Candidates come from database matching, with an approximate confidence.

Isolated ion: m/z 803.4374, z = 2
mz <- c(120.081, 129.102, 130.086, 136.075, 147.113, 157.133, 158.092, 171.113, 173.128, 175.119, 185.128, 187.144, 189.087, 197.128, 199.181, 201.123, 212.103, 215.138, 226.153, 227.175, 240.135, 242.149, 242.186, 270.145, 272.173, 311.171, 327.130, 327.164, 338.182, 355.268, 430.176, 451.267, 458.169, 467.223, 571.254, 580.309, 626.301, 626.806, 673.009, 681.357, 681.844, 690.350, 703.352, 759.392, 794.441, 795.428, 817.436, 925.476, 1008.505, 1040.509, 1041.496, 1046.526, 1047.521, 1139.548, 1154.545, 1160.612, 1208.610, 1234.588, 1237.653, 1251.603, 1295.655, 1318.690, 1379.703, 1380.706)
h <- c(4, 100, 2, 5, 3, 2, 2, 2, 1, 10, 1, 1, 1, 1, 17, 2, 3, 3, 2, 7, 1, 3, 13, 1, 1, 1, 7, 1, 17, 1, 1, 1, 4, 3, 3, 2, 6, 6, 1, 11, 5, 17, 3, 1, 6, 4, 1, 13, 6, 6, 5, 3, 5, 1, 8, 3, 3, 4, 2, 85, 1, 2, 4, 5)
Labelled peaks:
* 1251.603 = y10
* 199.181 = a2
* 338.182 = y2
* 690.350 = y11++
* 242.186 = LK internal
* 925.476 = y7
* 681.357 = y5
* 175.119 = y1
* 1154.545 = y9
* 327.130 = PND internal
* 227.175 = b2
* 1040.509 = y8
* 794.441 = y6
* 626.806 = y10++ M+1
* 626.301 = y10++
* 1380.706 = y11 M+1
* 136.075 = imm(Y)
* 681.844 = y11-NH3++
* 1379.703 = y11
* 1234.588 = y10-NH3
* 458.169 = PNDM internal
* 212.103 = PN internal
* 467.223 = y3
* 215.138 = IT internal
* 571.254 = PNDMI internal
* 580.309 = y4
* 158.092 = y1-NH3
* 226.153 = KP internal
* 187.144 = IT-CO internal
* 197.128 = IT-H2O internal
* 355.268 = b3
Proposed peptides: {"ILKPNDMITLEYR": "99%"}
Mods: none | Formula: C72H120N18O21S | Matched intensity: 62% | Bond coverage: 11 of 12 | Precursor neutral mass: 1604.860 Da | Residues the ladder does not order: none

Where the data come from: Digestion enzyme: trypsin. Instrument for these spectra: Q Exactive.